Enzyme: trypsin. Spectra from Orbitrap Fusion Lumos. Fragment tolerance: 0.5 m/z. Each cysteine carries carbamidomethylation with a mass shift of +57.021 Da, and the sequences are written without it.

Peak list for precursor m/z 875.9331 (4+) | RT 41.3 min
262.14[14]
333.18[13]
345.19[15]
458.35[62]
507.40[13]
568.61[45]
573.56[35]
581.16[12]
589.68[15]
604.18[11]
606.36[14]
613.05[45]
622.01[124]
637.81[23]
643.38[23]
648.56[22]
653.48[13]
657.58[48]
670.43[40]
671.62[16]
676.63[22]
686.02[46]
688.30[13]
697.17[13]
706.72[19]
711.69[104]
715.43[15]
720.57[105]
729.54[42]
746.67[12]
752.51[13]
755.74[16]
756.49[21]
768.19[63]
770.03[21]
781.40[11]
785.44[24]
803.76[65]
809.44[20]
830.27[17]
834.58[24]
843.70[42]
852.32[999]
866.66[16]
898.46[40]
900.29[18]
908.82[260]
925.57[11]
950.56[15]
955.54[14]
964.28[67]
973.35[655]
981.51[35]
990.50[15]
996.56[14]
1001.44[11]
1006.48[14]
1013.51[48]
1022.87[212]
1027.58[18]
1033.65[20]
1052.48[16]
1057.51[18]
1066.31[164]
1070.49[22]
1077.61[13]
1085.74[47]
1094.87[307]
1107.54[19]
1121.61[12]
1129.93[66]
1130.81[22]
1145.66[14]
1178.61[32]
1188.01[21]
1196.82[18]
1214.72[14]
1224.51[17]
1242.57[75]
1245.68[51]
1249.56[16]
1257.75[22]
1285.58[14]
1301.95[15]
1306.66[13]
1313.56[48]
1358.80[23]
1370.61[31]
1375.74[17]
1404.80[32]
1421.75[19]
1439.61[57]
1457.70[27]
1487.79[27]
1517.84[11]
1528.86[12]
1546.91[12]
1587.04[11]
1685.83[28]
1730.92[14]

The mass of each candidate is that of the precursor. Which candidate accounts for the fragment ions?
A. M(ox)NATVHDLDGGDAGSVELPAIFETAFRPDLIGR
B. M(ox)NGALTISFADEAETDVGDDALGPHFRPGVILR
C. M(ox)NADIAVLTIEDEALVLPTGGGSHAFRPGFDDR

M(ox)NATVHDLDGGDAGSVELPAIFETAFRPDLIGR, listed as A. Matched b and y ions stand at 45 for A, 7 for B and 5 for C.

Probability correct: 99%
Annotated peaks: 458.35 y4; 622.01 b12^2; 637.81 y11^2; 686.02 b14^2; 711.69 y12^2; 720.57 b15-H2O^2; 729.54 b15^2; 770.03 b16-H2O^2; 785.44 b7; 809.44 y7-NH3; 834.58 b17-H2O^2; 852.32 y15^2; 898.46 b8; 908.82 y16^2; 973.35 y17^2; 1013.51 b9; 1022.87 y18^2; 1066.31 y19^2; 1070.49 b10; 1085.74 y20-H2O^2; 1094.87 y20^2; 1242.57 b12; 1257.75 y11-NH3; 1313.56 b13; 1358.80 y26^2; 1370.61 b14; 1404.80 y12-NH3; 1439.61 b15-H2O; 1457.70 b15; 1685.83 b17